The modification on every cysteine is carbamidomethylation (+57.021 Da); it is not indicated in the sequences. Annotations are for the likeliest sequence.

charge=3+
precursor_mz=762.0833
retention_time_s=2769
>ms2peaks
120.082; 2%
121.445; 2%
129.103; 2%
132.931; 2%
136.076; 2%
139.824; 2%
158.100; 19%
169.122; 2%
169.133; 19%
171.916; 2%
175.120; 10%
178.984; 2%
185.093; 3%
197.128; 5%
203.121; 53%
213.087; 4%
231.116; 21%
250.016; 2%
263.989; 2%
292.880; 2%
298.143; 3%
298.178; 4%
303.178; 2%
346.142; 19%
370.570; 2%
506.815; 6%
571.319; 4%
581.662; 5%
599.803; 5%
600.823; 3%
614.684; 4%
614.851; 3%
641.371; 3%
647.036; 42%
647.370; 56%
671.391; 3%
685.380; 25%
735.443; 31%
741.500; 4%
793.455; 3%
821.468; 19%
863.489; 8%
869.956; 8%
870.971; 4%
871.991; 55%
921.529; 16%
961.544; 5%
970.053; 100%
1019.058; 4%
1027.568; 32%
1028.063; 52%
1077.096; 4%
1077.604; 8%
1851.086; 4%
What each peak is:
175.120  y(1) +R
303.178  y(2) +Q
741.500  y(6)
506.815  y(8)^2+ +RD
614.851  y(10)^2+ +TD
671.391  y(11)^2+ +L
735.443  y(12)^2+ +K
821.468  y(14)^2+ +GD
871.991  y(15)^2+ +T
921.529  y(16)^2+ +V
970.053  y(17)^2+ +P
647.036  y(17)^3+
1027.568  y(18)^2+ +D
685.380  y(18)^3+
1077.096  y(19)^2+ +V
231.116  b(2) +MV
346.142  b(3) +D
863.489  y(15)-NH3^2+
961.544  y(17)-NH3^2+
1019.058  y(18)-NH3^2+
203.121  a(2)
169.133  internal-PV-CO
185.093  internal-DP-CO
197.128  internal-PV
213.087  internal-DP
298.178  internal-PVT
647.370  y(17)^3+ M+1
1028.063  y(18)^2+ M+1
1077.604  y(19)^2+ M+1
Call: MVDPVTGDKLTDRDIIVLQR, probability 0.99
Modified residues: none; Molecular formula: C98H170N28O32S; Theoretical neutral mass: 2283.2257 Da; Mass error: +1.1 ppm; Backbone bonds with an ion: 13 of 19; Species: Homo sapiens; Precursor neutral mass: 2283.228 Da; Order not shown by the fragments: G7-D8, T11-D12, R13-D14, I15-L18

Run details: Sampled organism(s): Homo sapiens. Fragmentation method: HCD.